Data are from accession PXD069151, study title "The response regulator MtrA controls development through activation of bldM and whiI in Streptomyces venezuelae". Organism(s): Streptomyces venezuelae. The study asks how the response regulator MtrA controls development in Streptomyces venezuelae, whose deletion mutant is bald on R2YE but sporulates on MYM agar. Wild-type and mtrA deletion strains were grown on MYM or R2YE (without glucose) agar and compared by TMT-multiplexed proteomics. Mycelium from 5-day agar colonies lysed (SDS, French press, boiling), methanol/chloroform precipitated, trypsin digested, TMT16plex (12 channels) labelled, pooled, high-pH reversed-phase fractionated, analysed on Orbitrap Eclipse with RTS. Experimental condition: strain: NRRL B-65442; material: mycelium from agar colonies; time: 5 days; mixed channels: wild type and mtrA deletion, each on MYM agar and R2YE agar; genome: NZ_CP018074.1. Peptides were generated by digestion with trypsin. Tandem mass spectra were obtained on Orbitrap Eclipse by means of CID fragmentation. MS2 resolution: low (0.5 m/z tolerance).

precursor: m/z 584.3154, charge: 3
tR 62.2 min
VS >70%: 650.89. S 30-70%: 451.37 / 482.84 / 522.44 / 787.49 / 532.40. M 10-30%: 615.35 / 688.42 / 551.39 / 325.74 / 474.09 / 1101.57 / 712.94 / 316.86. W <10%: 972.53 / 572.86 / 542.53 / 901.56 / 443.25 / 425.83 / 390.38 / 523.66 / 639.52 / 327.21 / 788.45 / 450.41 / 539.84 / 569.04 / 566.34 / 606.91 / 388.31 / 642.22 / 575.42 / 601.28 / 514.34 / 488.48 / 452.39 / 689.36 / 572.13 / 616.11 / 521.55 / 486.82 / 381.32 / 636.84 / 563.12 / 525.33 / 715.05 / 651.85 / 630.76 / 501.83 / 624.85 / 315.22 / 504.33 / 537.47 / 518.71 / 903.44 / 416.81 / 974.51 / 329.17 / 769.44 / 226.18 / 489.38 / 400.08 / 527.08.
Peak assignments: 325.74 = y3^2, 327.21 = b4, 390.38 = y4^2, 425.83 = y5^2, 451.37 = y1, 452.39 = y1 13C, 482.84 = y6^2, 486.82 = b10^2, 522.44 = y2, 532.40 = y7^2, 542.53 = b11-H2O^2, 551.39 = b11^2, 572.86 = y8-H2O^2, 615.35 = b12^2, 639.52 = y9^2, 650.89 = b13^2, 688.42 = b7, 689.36 = b7 13C, 712.94 = y10^2, 787.49 = b8, 788.45 = b8 13C, 901.56 = b9, 972.53 = b10, 1101.57 = b11
Proposed peptide: GGVIM(ox)DVVNAEQAK(tmtpro)
Chance of being right: 99%
Not ruled out: none in contention
Mods: oxidation on M5 and a TMTpro tag on K14 | Precursor error: -0.7 ppm | Share of listed intensity explained: 78% | From protein: Pyridoxal 5'-phosphate synthase subunit PdxS (pdxS, A0A5P2D791) | Location: 31-44 | Species: Streptomyces venezuelae | Residues whose order the peaks leave open: G1-I4, D6-V7